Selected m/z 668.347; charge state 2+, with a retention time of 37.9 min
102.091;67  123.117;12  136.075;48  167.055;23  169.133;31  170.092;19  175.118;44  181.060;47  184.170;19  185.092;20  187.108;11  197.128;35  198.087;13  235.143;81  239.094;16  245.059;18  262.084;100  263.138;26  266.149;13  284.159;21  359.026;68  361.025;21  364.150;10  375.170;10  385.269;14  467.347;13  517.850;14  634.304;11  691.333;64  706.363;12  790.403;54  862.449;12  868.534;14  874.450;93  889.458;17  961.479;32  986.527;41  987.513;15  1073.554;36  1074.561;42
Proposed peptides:
1. YVSPVVGGTVSDR (99%)
Modifications: none | Backbone bonds with an ion: 5 of 12 | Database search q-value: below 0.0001 | From protein: non-specific protein-tyrosine kinase (NITMOv2_3413, A0A0K2GFR4) | Position in protein: 61-73 | Protein's organism: Nitrospira moscoviensis | Neutral mass: 1334.679 Da | Order not fixed by the main ion series: Y1-V2, P4-V5, G7-D12
Peak identities: [(136.075, "imm(Y)"), (175.118, "y1"), (235.143, "a2"), (263.138, "b2"), (266.149, "int VSP-H2O"), (284.159, "int VSP"), (691.333, "y7"), (790.403, "y8"), (986.527, "y10"), (1073.554, "y11"), (1074.561, "y11 M+1")]

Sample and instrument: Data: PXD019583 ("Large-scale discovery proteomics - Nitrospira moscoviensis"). Organism: Nitrospira moscoviensis. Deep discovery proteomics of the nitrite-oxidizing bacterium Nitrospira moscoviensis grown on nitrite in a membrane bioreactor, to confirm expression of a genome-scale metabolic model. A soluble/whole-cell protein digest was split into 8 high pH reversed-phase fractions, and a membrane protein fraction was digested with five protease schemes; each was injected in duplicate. Recorded for this sample: run type: fraction series; strain: M-1; genome: NZ_CP011801.1; material: cells; medium: NOB mineral salts medium with nitrite; setting: membrane bioreactor, steady state; extract: soluble protein fraction, high pH reversed-phase fractionated; fraction: high pH fraction 8. Protein cleavage by trypsin. Acquired on Q Exactive.